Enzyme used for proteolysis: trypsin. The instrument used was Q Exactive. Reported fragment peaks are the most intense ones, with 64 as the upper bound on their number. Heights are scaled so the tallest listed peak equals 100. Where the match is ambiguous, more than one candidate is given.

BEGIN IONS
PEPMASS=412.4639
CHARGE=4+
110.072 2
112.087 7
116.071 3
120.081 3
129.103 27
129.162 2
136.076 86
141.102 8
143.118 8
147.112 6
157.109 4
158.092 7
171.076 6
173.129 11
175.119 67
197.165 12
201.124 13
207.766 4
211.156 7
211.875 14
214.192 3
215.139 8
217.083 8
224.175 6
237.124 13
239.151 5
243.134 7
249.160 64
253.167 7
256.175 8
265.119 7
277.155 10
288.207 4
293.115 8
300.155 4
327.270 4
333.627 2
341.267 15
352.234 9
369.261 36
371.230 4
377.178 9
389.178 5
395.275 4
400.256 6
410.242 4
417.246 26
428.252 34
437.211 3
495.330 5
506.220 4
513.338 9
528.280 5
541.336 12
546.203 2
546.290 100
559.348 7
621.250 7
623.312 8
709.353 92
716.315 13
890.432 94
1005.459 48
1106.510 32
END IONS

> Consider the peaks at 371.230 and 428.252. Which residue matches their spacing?
The residue mass of glycine (G) is 57.021, which matches the gap of 57.022.

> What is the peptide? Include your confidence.
KIEGITDLRDESDR
Chance of being right: 99%

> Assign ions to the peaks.
112.087 = immonium R-NH3 | 157.109 = y(1)-H2O | 158.092 = y(1)-NH3 | 175.119 = y(1) | 214.192 = a(2) | 224.175 = b(2)-H2O | 300.155 = int. IEG | 371.230 = b(3) | 377.178 = y(3) | 389.178 = y(6)++ | 400.256 = a(4) | 410.242 = b(4)-H2O | 428.252 = b(4) | 437.211 = y(7)-NH3++ | 506.220 = y(4) | 513.338 = a(5) | 541.336 = b(5) | 621.250 = y(5) | 890.432 = y(7) | 1005.459 = y(8) | 1106.510 = y(9)

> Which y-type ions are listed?
y1, y3, y4, y5, y6, y7, y8 and y9.